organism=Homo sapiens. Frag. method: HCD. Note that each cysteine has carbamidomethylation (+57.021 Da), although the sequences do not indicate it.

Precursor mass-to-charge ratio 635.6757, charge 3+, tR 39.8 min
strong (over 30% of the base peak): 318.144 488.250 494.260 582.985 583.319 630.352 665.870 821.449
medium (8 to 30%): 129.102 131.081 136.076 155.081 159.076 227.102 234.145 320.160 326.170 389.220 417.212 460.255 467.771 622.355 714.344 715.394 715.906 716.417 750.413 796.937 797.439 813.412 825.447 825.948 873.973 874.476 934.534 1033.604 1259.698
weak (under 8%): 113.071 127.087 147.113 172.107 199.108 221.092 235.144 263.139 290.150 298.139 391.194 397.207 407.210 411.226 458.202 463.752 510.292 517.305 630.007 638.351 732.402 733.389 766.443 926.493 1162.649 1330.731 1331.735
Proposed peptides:
1) GTPGYVAPEVLAQKPYSK: 0.99
PTMs: none; Formula: C88H137N21O26; Intensity explained: 86%; Residues the ladder does not order: G1-T2, Y5-V6
Annotated peaks: 127.087 int(PG-CO), 129.102 y1-H2O, 131.081 a2, 136.076 immonium Y, 147.113 y1, 155.081 int(PG), 159.076 b2, 199.108 y3++, 221.092 int(GY), 227.102 int(PE), 234.145 y2, 235.144 int(YV-CO), 263.139 int(YV), 298.139 int(APE), 318.144 int(PGY), 320.160 int(GYV), 326.170 int(PEV), 389.220 int(KPY), 391.194 int(GYVA), 397.207 y3, 411.226 y7++, 417.212 int(PGYV), 458.202 b5-H2O, 467.771 y8++, 488.250 int(PGYVA), 494.260 y4, 510.292 int(PEVLA), 517.305 y9++, 582.985 y16+++, 583.319 y16+++ isotope, 622.355 y5, 630.352 y11++, 638.351 int(PEVLAQ), 665.870 y12++, 732.402 y6-H2O, 733.389 y6-NH3, 750.413 y6, 796.937 y14++, 797.439 y14++ isotope, 821.449 y7, 825.447 y15++, 825.948 y15++ isotope, 873.973 y16++, 874.476 y16++ isotope, 934.534 y8, 1033.604 y9, 1162.649 y10, 1259.698 y11, 1330.731 y12, 1331.735 y12 isotope